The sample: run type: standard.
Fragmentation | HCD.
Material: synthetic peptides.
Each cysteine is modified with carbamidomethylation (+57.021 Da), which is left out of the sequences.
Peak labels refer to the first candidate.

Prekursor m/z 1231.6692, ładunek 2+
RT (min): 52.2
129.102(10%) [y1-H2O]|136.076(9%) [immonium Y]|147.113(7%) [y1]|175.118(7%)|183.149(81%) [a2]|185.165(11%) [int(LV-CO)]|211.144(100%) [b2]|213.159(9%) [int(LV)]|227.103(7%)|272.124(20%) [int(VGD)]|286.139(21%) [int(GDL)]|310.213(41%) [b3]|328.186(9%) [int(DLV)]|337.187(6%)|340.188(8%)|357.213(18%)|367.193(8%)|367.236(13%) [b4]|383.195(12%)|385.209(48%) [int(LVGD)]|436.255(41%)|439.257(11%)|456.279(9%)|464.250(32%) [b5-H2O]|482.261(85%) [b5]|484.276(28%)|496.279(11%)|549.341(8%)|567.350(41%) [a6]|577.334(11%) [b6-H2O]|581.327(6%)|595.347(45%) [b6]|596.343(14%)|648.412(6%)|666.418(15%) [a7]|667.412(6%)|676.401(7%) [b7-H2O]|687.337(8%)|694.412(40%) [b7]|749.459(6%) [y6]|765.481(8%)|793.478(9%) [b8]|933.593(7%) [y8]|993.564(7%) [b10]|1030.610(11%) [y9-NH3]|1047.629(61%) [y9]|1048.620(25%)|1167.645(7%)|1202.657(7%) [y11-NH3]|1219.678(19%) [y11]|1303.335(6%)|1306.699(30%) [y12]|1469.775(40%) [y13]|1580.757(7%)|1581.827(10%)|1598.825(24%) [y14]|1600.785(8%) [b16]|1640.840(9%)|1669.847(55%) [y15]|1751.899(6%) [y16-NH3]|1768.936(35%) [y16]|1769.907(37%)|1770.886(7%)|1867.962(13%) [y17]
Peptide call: PLVGDLVVAEYSGDNAIYRAVIK
Certainty: almost certain
Could also be: nothing close
PTMs: none
Formula: C112H180N28O34
Share of listed intensity explained: 75%
Neutral mass: 2461.324 Da